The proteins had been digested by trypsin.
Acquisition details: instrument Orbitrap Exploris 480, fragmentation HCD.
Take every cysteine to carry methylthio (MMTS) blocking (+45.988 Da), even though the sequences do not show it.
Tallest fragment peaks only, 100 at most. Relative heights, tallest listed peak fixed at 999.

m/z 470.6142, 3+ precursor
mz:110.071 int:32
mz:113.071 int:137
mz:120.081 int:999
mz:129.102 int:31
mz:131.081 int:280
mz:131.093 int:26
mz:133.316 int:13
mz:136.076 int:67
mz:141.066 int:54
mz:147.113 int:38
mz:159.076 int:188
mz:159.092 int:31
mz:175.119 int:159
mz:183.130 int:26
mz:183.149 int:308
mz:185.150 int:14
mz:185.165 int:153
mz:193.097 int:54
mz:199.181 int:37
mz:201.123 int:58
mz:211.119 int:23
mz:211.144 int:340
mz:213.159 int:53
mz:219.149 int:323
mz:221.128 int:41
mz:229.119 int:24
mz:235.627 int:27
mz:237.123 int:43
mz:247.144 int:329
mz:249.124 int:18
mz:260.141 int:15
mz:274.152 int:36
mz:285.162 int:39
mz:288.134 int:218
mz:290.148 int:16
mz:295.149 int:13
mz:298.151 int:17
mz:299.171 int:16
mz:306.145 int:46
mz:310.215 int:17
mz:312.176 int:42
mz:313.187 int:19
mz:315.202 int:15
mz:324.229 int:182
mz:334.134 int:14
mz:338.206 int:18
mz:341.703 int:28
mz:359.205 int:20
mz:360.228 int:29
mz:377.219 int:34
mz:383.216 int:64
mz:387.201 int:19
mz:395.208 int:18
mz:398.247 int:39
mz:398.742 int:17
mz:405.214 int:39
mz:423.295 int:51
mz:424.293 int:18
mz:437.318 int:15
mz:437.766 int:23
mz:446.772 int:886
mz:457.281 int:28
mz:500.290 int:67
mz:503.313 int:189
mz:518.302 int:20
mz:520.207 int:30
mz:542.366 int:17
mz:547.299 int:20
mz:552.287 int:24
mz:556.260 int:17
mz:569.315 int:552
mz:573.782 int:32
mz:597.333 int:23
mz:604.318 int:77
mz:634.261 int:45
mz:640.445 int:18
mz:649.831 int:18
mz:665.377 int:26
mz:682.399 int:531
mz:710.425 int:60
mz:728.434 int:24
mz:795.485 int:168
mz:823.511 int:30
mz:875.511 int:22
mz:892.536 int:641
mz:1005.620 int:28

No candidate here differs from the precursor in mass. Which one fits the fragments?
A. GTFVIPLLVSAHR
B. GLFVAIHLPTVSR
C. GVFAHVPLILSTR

Option: A; peptide: GTFVIPLLVSAHR.

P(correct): 99%
Annotated peaks: immonium H at 110.071; immonium F at 120.081; a2 at 131.081; b2-H2O at 141.066; b2 at 159.076; y1 at 175.119; internal IP-CO at 183.149; internal VI-CO at 185.165; internal IP at 211.144; internal VI at 213.159; internal FV-CO at 219.149; internal TF-CO at 221.128; y4++ at 235.627; internal FV at 247.144; internal TF at 249.124; y5++ at 285.162; b3-H2O at 288.134; y2-NH3 at 295.149; b3 at 306.145; internal VIP at 310.215; y2 at 312.176; internal IPL at 324.229; y6++ at 341.703; internal FVI at 360.228; a4 at 377.219; y3 at 383.216; b4-H2O at 387.201; y7++ at 398.247; b4 at 405.214; internal VIPL at 423.295; y8-H2O++ at 437.766; y8++ at 446.772; internal FVIP at 457.281; b5-H2O at 500.290; y9++ at 503.313; b5 at 518.302; y5-NH3 at 552.287; y5 at 569.315; b6-H2O at 597.333; y6-NH3 at 665.377; y6 at 682.399; b7-H2O at 710.425; b7 at 728.434; y7 at 795.485; b8-H2O at 823.511; y8-NH3 at 875.511; y8 at 892.536; y9 at 1005.620